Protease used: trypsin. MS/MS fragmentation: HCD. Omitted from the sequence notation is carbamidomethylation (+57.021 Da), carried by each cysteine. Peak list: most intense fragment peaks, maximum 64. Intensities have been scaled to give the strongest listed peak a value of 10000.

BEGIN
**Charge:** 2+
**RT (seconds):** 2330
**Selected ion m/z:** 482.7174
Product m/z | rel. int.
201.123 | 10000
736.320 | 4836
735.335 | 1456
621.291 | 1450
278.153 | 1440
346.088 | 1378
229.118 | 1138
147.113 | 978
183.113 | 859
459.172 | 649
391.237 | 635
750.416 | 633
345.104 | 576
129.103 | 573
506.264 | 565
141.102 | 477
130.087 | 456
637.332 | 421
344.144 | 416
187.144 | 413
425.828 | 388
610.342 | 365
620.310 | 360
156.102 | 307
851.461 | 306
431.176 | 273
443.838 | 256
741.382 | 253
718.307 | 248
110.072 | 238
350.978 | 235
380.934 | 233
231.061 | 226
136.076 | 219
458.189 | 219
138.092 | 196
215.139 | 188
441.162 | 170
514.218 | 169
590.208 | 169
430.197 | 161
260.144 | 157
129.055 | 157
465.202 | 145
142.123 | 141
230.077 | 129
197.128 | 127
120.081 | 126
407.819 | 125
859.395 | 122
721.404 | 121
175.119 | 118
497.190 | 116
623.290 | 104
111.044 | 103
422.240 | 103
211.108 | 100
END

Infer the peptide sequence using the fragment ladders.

Converting the precursor at m/z 482.7174 (2+) to neutral mass gives 963.420 Da.

y series | from C-terminus | start H2O + H+ (19.018):
y1 147.113: +128.095 = K
y2 278.153: +131.040 = M
y3 391.237: +113.084 = L/I
y4 506.264: +115.027 = D
y5 621.291: +115.027 = tentatively D
y6 736.320: +115.029 = D
End of the y ladder to MH+: 228.11 = a gap that fits D + L/I, or E + V, or M + P (order open)

b series, N-terminal residue first, counted from a proton (1.007):
b2 229.118: +228.111 = a gap that fits D + L/I, or E + V, or M + P (order open)
b3 344.144: +115.026 = D
b4 459.172: +115.028 = tentatively D

From these steps alone: [gap 228.111]D[gap 115.028]DLMK. Leu and Ile weigh the same, so both are written L.

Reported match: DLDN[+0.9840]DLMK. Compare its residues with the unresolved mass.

The gap of 228.111 is DL, calculated 228.111.
The gap of 115.028 is N[+0.9840], calculated 115.027.
The whole peptide comes to 963.422 Da, against 963.420 measured.

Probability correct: 0.99
Peak labels: y1 147.113 | y2 278.153 | y3 391.237 | y4 506.264 | y5 621.291 | y6 736.320 | b2 229.118 | b3 344.144 | b4 459.172 | y1-H2O 129.103 | y1-NH3 130.087 | y2-H2O 260.144 | y6-H2O 718.307 | b2-H2O 211.108 | b4-H2O 441.162 | a2 201.123 | a4 431.176 | int(DN[+0.9840]) 231.061 | int(DN[+0.9840]D) 346.088